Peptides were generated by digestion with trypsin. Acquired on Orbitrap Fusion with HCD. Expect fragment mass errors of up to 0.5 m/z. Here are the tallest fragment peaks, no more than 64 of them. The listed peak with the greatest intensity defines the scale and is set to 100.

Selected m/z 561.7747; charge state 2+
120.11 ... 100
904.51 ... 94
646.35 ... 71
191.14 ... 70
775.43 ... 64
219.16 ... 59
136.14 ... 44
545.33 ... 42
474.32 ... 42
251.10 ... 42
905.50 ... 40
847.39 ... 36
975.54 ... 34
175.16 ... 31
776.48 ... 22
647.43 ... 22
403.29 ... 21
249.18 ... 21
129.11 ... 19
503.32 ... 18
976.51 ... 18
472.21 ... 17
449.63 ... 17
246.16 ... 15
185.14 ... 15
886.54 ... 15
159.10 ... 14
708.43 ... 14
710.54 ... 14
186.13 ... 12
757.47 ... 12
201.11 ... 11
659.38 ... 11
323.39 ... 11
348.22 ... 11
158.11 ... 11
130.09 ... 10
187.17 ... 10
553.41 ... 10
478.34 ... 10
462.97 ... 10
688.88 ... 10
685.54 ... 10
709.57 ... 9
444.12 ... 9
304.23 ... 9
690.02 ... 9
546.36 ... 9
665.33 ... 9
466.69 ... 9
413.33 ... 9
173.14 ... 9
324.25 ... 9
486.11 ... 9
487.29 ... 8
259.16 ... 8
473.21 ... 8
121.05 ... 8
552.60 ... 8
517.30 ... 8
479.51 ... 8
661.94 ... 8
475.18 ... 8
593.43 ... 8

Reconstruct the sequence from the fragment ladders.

Converting the precursor at m/z 561.7747 (2+) to neutral mass gives 1121.535 Da.

Stepping through the y ions from the C-terminus, beginning from water plus a proton (19.018):
y1 175.16: +156.14 = R
y2 304.23: +129.07 = E
y3 403.29: +99.06 = V
y4 474.32: +71.03 = A
y5 545.33: +71.01 = A
y6 646.35: +101.02 = T
y7 775.43: +129.08 = E
y8 904.51: +129.08 = E
y9 975.54: +71.03 = A
End of the y ladder to MH+: 147.00 = F

The b series goes from the N-terminus, and its starting value is a proton (1.007):
b2 219.16: +218.15 = a gap, perhaps A + F, or A + M(+15.99), or C + D, or M + S
b3 348.22: +129.06 = E

Sequence matched: FAEETAAVER (theoretical mass 1121.535 Da).

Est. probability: 99%
Explained peaks: 158.11 is y1-NH3, 175.16 is y1, 191.14 is a2, 201.11 is b2-H2O, 219.16 is b2, 304.23 is y2, 348.22 is b3, 403.29 is y3, 474.32 is y4, 475.18 is y4 M+1, 545.33 is y5, 546.36 is y5 M+1, 646.35 is y6, 647.43 is y6 M+1, 757.47 is y7-H2O, 775.43 is y7, 776.48 is y7 M+1, 904.51 is y8, 905.50 is y8 M+1, 975.54 is y9, 976.51 is y9 M+1